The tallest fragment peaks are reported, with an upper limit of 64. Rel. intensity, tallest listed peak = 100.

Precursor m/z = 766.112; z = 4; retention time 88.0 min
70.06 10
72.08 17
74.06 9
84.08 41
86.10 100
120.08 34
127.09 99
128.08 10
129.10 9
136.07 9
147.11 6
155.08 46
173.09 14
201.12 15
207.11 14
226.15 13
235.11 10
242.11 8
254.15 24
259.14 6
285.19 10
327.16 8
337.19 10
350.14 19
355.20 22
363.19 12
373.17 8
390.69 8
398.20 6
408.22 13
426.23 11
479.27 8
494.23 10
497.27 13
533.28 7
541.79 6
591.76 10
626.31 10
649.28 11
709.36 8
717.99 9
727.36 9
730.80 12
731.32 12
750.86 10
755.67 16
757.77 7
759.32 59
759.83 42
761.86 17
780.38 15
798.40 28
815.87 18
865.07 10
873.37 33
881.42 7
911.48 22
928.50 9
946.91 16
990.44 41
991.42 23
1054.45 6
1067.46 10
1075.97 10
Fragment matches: none
Interpretation: no confident match

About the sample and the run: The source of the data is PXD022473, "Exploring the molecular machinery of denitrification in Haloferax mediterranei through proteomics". Biological source: Haloferax mediterranei ATCC 33500. For digestion, trypsin was used. The method of fragmentation was CID.